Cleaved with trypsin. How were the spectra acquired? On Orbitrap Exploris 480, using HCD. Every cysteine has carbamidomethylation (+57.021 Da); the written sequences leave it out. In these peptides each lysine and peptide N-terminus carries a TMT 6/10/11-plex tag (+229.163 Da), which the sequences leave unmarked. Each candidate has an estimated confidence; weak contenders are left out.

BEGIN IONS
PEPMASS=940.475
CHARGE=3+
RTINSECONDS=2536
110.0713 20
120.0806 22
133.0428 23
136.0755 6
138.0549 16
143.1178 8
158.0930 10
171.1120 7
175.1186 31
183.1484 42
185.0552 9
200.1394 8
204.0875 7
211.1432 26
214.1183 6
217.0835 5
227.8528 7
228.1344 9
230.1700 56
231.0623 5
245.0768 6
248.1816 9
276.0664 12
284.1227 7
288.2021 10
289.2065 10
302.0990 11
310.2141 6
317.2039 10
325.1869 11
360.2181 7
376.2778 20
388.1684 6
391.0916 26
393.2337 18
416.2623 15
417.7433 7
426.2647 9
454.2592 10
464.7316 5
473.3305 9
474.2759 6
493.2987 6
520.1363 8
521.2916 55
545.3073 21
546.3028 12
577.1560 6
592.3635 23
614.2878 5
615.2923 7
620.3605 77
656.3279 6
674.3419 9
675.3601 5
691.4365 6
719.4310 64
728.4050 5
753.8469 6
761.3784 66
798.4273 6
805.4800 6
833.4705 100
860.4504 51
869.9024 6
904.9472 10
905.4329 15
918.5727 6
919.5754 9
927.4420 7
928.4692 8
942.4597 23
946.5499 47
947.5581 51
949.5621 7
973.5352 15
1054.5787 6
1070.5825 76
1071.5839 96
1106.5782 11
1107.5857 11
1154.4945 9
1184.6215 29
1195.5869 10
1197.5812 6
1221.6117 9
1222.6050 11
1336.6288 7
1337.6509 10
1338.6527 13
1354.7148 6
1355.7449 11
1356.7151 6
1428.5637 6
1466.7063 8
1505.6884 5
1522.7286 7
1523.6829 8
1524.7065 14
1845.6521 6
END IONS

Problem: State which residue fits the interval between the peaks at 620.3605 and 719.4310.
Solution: The two peaks differ by 99.0705; this matches valine (V), residue mass 99.0684.

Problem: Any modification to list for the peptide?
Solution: No, none to report.

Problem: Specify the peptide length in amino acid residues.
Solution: It contains 22 residues.

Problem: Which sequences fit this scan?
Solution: YQVVNICDDEGLNPIVSEEQIR
Probability: 0.99
Close rivals: none

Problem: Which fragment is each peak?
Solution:
- y1, 175.1186
- y2, 288.2021
- y3, 416.2623
- y4, 545.3073
- y5, 674.3419
- y6, 761.3784
- y7, 860.4504
- y8, 973.5352
- y9, 1070.5825
- y10, 1184.6215
- y12, 1354.7148
- b1, 393.2337
- b2, 521.2916
- b3, 620.3605
- b4, 719.4310
- b5, 833.4705
- b6, 946.5499
- b7, 1106.5782
- b8, 1221.6117
- b9, 1336.6288
- b11, 1522.7286
- y1-NH3, 158.0930
- y5-H2O, 656.3279
- b11-NH3, 1505.6884
- a2, 493.2987
- a3, 592.3635
- a4, 691.4365
- a5, 805.4800
- GL-CO internal, 143.1178
- GL internal, 171.1120
- PI-CO internal, 183.1484
- QV-CO internal, 200.1394
- PI internal, 211.1432
- VN internal, 214.1183
- SE internal, 217.0835
- QV internal, 228.1344
- DD internal, 231.0623
- DE internal, 245.0768
- CD internal, 276.0664
- DEG internal, 302.0990
- PIV internal, 310.2141
- LNP internal, 325.1869
- CDD internal, 391.0916
- CDDE internal, 520.1363
- immonium C(cam), 133.0428
- immonium Y, 136.0755
- cleaved tag, 230.1700
- b6 iso1, 947.5581
- y9 iso1, 1071.5839
- b7 iso1, 1107.5857
- b8 iso1, 1222.6050

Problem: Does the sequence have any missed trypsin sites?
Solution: No.

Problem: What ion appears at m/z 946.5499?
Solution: m/z 946.5499 is identified as b6, representing the first 6 residues (YQVVNI), charge 1+.